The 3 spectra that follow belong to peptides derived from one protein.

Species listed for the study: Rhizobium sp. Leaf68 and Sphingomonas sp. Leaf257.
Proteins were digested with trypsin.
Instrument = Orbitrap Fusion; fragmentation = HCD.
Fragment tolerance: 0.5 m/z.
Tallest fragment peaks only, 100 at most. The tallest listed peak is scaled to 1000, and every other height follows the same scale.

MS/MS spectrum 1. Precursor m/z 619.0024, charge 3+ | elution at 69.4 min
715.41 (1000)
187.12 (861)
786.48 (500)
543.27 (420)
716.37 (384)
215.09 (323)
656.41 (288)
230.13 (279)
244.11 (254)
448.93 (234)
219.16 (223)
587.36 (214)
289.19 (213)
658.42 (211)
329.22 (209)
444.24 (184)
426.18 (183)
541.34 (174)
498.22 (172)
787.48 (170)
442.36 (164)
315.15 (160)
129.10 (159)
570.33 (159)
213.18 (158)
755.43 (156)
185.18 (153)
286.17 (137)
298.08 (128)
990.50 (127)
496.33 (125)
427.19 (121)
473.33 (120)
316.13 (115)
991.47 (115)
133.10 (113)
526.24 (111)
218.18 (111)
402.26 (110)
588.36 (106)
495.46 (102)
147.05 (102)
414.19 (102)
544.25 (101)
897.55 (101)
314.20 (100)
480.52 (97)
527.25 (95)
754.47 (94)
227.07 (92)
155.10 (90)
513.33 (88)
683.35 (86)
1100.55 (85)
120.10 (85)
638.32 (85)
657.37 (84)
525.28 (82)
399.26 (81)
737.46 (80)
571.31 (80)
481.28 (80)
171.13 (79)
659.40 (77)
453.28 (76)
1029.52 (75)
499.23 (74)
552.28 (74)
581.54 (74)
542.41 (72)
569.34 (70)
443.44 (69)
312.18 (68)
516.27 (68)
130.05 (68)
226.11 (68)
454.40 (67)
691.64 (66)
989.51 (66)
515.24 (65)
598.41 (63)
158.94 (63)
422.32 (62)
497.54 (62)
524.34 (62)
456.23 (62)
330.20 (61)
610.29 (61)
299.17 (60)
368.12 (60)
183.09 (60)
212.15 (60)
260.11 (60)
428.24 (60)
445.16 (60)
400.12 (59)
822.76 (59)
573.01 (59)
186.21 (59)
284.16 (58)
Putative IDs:
1. DVTQVIVADQAGANALAAK: 99%
Assignments: 129.10 (y1-H2O+); 147.05 (y1+); 187.12 (a2+); 215.09 (b2+); 218.18 (y2+); 289.19 (y3+); 402.26 (y4+); 426.18 (b4-H2O+); 444.24 (b4+); 445.16 (b4+ isotope); 473.33 (y5+); 525.28 (b5-H2O+); 526.24 (b5-NH3+ or b10-H2O++); 543.27 (b5+); 544.25 (b5+ isotope); 569.34 (y6-H2O+); 570.33 (y6-NH3+); 571.31 (y6-NH3+ isotope); 587.36 (y6+); 588.36 (y6+ isotope); 638.32 (b6-H2O+); 656.41 (b6+); 657.37 (b6+ isotope); 658.42 (y7+); 659.40 (y7+ isotope); 715.41 (y8+); 716.37 (y8+ isotope); 737.46 (b7-H2O+); 755.43 (b7+); 786.48 (y9+); 787.48 (y9+ isotope); 1029.52 (y11+); 1100.55 (y12+)

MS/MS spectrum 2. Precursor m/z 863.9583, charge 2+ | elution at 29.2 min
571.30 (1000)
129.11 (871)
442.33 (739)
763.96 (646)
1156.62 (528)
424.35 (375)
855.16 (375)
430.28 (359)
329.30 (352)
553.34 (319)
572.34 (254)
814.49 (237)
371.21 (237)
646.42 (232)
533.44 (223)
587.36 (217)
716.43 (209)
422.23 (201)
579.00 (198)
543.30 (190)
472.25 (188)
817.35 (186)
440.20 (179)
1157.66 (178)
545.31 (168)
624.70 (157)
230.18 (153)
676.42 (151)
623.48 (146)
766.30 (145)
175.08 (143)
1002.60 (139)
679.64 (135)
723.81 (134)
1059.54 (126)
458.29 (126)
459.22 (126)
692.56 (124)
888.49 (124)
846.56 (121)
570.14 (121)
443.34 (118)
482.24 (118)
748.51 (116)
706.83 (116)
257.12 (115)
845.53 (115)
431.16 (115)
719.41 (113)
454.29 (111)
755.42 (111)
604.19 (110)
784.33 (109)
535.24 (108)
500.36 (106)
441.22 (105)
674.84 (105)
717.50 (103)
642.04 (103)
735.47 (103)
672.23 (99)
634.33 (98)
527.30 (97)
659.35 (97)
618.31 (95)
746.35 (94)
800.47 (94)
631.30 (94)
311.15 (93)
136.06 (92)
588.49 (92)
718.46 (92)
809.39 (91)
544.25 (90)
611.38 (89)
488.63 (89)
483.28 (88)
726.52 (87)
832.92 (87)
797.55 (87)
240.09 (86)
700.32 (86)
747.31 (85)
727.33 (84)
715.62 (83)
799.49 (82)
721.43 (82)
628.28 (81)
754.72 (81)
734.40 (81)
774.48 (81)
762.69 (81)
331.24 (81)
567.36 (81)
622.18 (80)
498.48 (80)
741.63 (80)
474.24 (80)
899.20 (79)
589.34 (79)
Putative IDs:
1. VTKIEPGNATGNDAAIR: 99%
Assignments: 175.08 (y1+); 311.15 (b3-H2O+); 329.30 (b3+); 424.35 (b4-H2O+); 430.28 (y4+); 431.16 (y4+ isotope); 442.33 (b4+); 443.34 (b4+ isotope); 527.30 (y5-H2O+); 545.31 (y5+); 553.34 (b5-H2O+); 571.30 (b5+); 572.34 (b5+ isotope); 579.00 (y12++); 659.35 (y6+); 716.43 (y7+); 717.50 (y7+ isotope); 763.96 (y15++); 814.49 (y16++); 817.35 (y8+); 855.16 (p-H2O++); 888.49 (y9+); 1002.60 (y10+); 1059.54 (y11+); 1156.62 (y12+); 1157.66 (y12+ isotope)

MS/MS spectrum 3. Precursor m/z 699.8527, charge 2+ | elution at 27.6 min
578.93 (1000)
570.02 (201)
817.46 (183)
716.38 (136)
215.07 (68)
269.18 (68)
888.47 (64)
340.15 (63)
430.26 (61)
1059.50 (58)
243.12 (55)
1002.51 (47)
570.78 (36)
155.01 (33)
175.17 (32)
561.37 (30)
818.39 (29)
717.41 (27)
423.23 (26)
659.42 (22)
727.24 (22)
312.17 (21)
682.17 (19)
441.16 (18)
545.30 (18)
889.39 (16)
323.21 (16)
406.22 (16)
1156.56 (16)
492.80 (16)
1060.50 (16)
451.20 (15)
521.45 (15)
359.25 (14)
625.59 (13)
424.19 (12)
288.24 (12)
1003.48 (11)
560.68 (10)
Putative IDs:
1. IEPGNATGNDAAIR: 99%
Assignments: 175.17 (y1+); 215.07 (a2+); 243.12 (b2+); 288.24 (y2+); 312.17 (a3+); 340.15 (b3+); 359.25 (y3+); 430.26 (y4+); 545.30 (y5+); 570.02 (y12-H2O++); 578.93 (y12++); 659.42 (y6+); 716.38 (y7+); 717.41 (y7+ isotope); 817.46 (y8+); 818.39 (y8+ isotope); 888.47 (y9+); 889.39 (y9+ isotope); 1002.51 (y10+); 1003.48 (y10+ isotope); 1059.50 (y11+); 1060.50 (y11+ isotope)

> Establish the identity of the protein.
Parvulin-like PPIase (N4G62_06035, A0ABU5LPC1, Sphingomonas sanguinis).

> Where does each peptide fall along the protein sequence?
DVTQVIVADQAGANALAAK (276-294), VTKIEPGNATGNDAAIR (584-600), IEPGNATGNDAAIR (587-600).

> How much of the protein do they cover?
Of 648 residues, they cover 36 (6%).